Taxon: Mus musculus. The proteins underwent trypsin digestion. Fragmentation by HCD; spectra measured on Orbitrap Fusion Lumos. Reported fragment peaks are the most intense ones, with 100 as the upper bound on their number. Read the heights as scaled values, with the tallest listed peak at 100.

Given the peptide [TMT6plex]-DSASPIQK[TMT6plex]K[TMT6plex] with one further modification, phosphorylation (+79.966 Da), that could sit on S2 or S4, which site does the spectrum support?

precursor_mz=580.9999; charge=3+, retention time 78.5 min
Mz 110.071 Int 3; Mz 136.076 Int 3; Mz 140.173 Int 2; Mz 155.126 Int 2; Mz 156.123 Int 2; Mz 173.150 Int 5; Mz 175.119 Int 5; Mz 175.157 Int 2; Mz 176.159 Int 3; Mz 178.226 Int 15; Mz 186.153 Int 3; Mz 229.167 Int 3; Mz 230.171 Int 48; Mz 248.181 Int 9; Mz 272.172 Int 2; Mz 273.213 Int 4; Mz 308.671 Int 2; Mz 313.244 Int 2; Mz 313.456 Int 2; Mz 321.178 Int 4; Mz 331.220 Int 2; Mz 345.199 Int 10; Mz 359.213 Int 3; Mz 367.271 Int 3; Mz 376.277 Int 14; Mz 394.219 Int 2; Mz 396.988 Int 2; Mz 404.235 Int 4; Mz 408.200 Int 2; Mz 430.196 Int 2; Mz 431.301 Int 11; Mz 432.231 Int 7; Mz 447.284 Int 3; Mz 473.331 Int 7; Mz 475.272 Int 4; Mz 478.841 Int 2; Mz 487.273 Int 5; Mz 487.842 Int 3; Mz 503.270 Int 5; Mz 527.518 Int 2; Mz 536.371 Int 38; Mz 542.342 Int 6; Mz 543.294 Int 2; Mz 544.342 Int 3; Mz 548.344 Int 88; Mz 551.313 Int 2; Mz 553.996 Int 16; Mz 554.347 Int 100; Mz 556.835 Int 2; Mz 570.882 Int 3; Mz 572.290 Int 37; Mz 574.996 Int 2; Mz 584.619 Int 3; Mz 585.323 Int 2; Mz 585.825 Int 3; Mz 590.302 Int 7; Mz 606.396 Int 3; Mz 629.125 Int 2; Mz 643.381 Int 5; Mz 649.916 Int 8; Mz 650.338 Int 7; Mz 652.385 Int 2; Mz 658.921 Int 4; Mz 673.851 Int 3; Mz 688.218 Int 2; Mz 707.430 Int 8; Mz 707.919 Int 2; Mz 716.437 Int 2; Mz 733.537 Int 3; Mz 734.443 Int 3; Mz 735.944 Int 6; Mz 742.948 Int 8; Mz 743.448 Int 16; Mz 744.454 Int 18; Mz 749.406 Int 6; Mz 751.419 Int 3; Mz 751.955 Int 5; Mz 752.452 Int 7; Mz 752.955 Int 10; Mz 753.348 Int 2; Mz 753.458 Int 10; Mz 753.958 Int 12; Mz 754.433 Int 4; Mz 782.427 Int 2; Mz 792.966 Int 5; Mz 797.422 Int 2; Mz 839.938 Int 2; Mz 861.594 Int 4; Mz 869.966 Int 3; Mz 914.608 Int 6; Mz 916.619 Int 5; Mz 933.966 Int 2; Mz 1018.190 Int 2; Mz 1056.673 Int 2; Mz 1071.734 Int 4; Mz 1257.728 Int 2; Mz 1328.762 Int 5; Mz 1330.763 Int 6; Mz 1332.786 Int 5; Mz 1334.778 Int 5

The site of modification is S4; the peptide is [TMT6plex]-DSAS[Phospho]PIQK[TMT6plex]K[TMT6plex]. Ion evidence (b2 at 432.231 and b3 at 503.270) fits S4, not S2.

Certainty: confident
Peak assignments: p-H3PO4+++ (548.344), intact tag (230.171), y5++ (536.371), b4-H3PO4 (572.290), y1 (376.277), y3++ (431.301), b1 (345.199), y8-H3PO4++ (649.916), b2 (432.231), b3 (503.270), a3 (475.272), a2 (404.235), y3 (861.594), y5 (1071.734), y4++ (487.842), y7-H3PO4++ (606.396), y2++ (367.271), y6-H3PO4++ (570.882), y2 (733.537), p-H2O+++ (574.996), b6-H3PO4 (782.427)